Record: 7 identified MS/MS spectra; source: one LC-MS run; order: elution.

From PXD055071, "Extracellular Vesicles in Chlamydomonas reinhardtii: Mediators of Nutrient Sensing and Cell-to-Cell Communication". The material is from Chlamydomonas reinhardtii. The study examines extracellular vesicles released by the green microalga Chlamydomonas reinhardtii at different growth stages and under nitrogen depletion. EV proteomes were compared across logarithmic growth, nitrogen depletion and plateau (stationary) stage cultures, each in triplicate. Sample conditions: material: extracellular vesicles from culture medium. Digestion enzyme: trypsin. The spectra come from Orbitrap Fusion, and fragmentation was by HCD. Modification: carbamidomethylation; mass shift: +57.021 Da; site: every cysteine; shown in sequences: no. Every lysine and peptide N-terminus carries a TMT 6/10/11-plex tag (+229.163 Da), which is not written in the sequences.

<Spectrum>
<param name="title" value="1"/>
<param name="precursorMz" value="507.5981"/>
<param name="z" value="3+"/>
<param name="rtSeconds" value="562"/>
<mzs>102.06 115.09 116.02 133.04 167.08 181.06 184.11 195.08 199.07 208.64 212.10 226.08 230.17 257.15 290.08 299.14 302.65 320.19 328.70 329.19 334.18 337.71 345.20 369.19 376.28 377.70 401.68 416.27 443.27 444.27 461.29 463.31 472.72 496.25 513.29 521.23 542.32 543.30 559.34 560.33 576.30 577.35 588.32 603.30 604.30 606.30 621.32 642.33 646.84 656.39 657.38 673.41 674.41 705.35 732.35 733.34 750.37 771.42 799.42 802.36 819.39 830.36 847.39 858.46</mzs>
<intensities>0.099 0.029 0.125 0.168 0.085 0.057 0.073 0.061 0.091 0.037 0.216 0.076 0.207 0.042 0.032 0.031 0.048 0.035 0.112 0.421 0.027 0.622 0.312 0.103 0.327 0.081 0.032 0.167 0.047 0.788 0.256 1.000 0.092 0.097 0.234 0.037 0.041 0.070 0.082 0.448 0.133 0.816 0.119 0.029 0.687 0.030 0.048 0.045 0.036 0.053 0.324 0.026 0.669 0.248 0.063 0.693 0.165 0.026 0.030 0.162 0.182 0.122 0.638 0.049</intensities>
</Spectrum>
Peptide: DVCENPNSK 0.99
Share of listed intensity explained: 79% | Backbone bonds with an ion: 8 of 8 | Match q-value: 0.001 | Observed mass: 1519.772 Da
Annotation: Imm-E = 102.06, Imm-C(cam) = 133.04, int. NP-CO = 184.11, int. NP = 212.10, intact tag = 230.17, int. CE = 290.08, int. PNS = 299.14, y4-H2O++ = 328.70, y4-NH3++ = 329.19, y4++ = 337.71, b1 = 345.20, y1 = 376.28, a2 = 416.27, b2 = 444.27, y2 = 463.31, y3-H2O = 559.34, y3-NH3 = 560.33, a3 = 576.30, y3 = 577.35, b3 = 604.30, y4-H2O = 656.39, y4-NH3 = 657.38, y4 = 674.41, a4 = 705.35, b4 = 733.34, y5-NH3 = 771.42, a5 = 819.39, b5-NH3 = 830.36, b5 = 847.39

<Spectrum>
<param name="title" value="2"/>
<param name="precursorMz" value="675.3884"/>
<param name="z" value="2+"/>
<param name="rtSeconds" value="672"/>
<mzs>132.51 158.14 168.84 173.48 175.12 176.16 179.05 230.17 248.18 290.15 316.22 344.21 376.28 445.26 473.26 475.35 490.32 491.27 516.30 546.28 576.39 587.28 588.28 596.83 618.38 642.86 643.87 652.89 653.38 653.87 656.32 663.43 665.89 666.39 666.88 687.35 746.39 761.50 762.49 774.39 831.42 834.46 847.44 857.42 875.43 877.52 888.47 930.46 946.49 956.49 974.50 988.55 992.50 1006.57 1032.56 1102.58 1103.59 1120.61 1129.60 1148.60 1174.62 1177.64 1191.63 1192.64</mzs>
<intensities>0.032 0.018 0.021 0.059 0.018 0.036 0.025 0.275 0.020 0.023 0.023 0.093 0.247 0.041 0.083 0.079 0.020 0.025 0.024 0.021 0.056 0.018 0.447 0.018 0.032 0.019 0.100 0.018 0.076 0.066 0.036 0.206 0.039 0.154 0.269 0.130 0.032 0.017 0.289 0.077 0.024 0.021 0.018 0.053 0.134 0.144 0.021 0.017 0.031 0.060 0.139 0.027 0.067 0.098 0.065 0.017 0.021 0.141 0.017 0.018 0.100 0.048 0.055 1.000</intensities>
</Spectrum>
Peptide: NEDVSTVK 0.99
Share of listed intensity explained: 56% | Backbone bonds with an ion: 7 of 7 | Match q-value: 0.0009 | Observed mass: 1348.762 Da
Annotation: intact tag = 230.17, a1 = 316.22, b1 = 344.21, y1 = 376.28, a2 = 445.26, b2 = 473.26, y2 = 475.35, y3 = 576.39, b3 = 588.28, y4 = 663.43, precursor-H2O++ = 666.39, precursor-NH3++ = 666.88, b4 = 687.35, a5 = 746.39, y5 = 762.49, b5 = 774.39, a6 = 847.44, b6-H2O = 857.42, b6 = 875.43, y6 = 877.52, b7-H2O = 956.49, b7 = 974.50, y7-H2O = 988.55, y7 = 1006.57

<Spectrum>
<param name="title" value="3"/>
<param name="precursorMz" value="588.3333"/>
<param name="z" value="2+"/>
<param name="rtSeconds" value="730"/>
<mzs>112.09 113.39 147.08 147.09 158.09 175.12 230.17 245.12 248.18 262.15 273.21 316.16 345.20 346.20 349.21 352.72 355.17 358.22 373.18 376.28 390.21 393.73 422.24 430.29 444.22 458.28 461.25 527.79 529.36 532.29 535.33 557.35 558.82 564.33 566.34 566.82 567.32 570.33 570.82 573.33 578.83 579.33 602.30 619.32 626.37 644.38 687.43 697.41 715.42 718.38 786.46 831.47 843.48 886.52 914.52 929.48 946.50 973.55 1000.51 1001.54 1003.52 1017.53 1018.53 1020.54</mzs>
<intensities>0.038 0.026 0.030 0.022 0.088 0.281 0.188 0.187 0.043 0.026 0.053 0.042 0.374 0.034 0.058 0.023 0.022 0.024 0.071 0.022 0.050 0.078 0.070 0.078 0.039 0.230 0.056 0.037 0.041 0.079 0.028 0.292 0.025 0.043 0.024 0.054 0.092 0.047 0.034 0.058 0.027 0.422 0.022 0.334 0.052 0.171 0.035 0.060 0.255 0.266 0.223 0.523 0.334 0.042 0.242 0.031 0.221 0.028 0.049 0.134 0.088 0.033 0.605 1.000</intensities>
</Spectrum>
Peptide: TELAAAQSR 0.98
Share of listed intensity explained: 33% | Backbone bonds with an ion: 5 of 8 | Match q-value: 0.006 | Observed mass: 1174.652 Da
Annotation: Imm-R-NH3 = 112.09, y1-NH3 = 158.09, y1 = 175.12, intact tag = 230.17, y2-NH3 = 245.12, y2 = 262.15, y3-NH3 = 373.18, y3 = 390.21, y4-NH3 = 444.22, y4 = 461.25, y5 = 532.29, precursor-H2O++ = 579.33, b4-H2O = 626.37, b4 = 644.38, a5 = 687.43, b5-H2O = 697.41, b5 = 715.42, b6 = 786.46, a7 = 886.52, b7 = 914.52, a8 = 973.55, b8 = 1001.54

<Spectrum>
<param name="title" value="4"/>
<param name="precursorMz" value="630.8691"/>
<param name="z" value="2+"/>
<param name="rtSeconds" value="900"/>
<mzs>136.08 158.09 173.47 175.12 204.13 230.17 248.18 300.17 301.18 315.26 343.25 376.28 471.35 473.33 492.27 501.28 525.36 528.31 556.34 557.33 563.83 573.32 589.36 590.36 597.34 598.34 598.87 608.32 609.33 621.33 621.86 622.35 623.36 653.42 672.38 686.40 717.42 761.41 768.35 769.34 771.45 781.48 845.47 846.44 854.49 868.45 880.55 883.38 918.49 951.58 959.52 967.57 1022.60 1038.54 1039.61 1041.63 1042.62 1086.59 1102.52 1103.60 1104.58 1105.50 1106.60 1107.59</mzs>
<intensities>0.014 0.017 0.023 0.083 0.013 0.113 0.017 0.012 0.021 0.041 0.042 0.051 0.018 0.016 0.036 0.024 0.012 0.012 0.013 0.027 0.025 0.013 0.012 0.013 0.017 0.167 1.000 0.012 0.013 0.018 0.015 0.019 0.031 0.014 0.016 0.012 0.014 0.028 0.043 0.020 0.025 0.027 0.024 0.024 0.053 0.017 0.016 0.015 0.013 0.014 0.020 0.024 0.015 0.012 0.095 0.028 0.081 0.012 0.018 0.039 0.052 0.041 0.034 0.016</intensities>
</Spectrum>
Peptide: LM(+15.99)VQQVAAR 0.90
Share of listed intensity explained: 55% | Backbone bonds with an ion: 6 of 8 | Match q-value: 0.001 | Observed mass: 1259.724 Da
Annotation: y1-NH3 = 158.09, y1 = 175.12, intact tag = 230.17, y3-NH3 = 300.17, a1 = 315.26, b1 = 343.25, b3-CH4SO = 525.36, b3 = 589.36, precursor-CH4SO++ = 598.87, precursor-H2O++ = 621.86, b4-CH4SO = 653.42, y6 = 672.38, b4 = 717.42, y7 = 771.45, b5-CH4SO = 781.48, b5 = 845.47, y8-CH4SO = 854.49, b6-CH4SO = 880.55, y8 = 918.49, b7-CH4SO = 951.58

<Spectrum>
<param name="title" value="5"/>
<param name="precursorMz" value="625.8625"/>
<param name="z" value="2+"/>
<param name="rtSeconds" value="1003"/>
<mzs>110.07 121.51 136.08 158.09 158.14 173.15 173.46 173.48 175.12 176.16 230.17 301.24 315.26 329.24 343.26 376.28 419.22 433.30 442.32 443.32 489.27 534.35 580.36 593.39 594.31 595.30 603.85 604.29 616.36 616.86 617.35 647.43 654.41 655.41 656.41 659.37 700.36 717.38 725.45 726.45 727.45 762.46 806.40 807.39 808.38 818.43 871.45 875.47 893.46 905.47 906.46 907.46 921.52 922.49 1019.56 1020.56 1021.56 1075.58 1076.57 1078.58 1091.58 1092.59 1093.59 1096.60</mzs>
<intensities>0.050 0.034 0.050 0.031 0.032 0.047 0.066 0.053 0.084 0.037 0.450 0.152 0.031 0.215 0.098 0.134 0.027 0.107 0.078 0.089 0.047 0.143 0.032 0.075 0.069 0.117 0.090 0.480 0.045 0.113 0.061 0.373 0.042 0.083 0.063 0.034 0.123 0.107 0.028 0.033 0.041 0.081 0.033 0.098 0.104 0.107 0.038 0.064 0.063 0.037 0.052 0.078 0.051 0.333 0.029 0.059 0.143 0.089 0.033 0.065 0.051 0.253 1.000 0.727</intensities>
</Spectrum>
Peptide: VCDLTGK 0.99
Share of listed intensity explained: 38% | Backbone bonds with an ion: 6 of 6 | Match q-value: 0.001 | Observed mass: 1249.710 Da
Annotation: intact tag = 230.17, a1 = 301.24, b1 = 329.24, y1 = 376.28, y2 = 433.30, b2 = 489.27, y3 = 534.35, b3 = 604.29, precursor-H2O++ = 616.86, precursor-NH3++ = 617.35, y4 = 647.43, b4 = 717.38, y5 = 762.46, b5 = 818.43, y6-NH3 = 905.47, y6 = 922.49

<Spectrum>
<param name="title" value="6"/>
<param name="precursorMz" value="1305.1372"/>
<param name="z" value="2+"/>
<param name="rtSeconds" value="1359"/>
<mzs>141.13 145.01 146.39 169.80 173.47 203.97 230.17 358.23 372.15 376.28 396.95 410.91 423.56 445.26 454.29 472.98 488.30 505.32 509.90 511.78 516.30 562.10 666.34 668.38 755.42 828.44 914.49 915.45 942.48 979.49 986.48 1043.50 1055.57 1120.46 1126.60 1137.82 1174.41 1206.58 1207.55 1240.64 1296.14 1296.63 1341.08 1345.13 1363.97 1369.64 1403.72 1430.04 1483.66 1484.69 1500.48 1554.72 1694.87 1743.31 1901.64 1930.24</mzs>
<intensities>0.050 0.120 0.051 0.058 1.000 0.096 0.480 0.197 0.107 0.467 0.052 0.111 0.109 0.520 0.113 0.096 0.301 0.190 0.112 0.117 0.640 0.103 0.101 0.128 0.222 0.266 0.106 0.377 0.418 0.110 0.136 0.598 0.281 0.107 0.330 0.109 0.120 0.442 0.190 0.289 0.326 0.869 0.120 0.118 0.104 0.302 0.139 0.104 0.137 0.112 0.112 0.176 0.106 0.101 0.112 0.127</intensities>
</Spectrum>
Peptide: GASAPTNNLANYYGACSYEK 0.99
Share of listed intensity explained: 67% | Backbone bonds with an ion: 16 of 19 | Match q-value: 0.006 | Observed mass: 2608.260 Da
Annotation: intact tag = 230.17, b2 = 358.23, y1 = 376.28, b3 = 445.26, a4 = 488.30, y2 = 505.32, b4 = 516.30, y3 = 668.38, y4 = 755.42, b7 = 828.44, a8 = 914.49, y5 = 915.45, b8 = 942.48, y6 = 986.48, y7 = 1043.50, b9 = 1055.57, b10 = 1126.60, y8 = 1206.58, b11 = 1240.64, precursor-H2O++ = 1296.14, precursor-NH3++ = 1296.63, y9 = 1369.64, b12 = 1403.72, y10 = 1483.66, y11 = 1554.72

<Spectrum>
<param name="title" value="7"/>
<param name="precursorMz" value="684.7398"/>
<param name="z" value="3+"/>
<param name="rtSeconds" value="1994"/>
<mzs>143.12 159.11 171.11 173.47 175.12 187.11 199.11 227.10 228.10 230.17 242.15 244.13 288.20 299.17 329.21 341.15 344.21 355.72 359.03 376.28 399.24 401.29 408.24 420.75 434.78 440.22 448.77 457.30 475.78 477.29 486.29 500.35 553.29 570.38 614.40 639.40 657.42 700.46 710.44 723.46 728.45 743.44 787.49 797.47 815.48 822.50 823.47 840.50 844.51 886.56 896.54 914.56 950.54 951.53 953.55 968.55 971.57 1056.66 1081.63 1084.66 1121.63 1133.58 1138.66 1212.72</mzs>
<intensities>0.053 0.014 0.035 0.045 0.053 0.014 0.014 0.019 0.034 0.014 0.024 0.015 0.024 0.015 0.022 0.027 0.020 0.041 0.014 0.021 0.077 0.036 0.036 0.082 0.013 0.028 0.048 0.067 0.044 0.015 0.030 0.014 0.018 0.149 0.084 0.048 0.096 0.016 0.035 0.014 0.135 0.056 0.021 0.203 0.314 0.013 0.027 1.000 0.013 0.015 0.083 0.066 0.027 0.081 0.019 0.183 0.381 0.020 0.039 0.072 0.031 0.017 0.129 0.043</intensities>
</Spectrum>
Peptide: NLLSASVGLQPENVLIR 0.99
Share of listed intensity explained: 89% | Backbone bonds with an ion: 16 of 16 | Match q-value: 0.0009 | Observed mass: 2051.198 Da
Annotation: int. GL-CO = 143.12, int. SV-CO = 159.11, int. GL = 171.11, y1 = 175.12, int. SV = 187.11, int. PE-CO = 199.11, int. PE = 227.10, intact tag = 230.17, int. LQ = 242.15, int. SVG = 244.13, y2 = 288.20, int. GLQ = 299.17, int. PEN = 341.15, b1 = 344.21, y3 = 401.29, y7++ = 420.75, int. PENV = 440.22, b2 = 457.30, y8-H2O++ = 475.78, y4 = 500.35, b3 = 570.38, y5 = 614.40, b4-H2O = 639.40, b4 = 657.42, a5 = 700.46, b5-H2O = 710.44, b5 = 728.45, y6 = 743.44, a6 = 787.49, b6-H2O = 797.47, b6 = 815.48, y7-NH3 = 823.47, y7 = 840.50, a7 = 886.56, b7-H2O = 896.54, b7 = 914.56, y8-H2O = 950.54, y8-NH3 = 951.53, y8 = 968.55, b8 = 971.57, a9 = 1056.66, y9 = 1081.63, b9 = 1084.66, y10-NH3 = 1121.63, y10 = 1138.66, b10 = 1212.72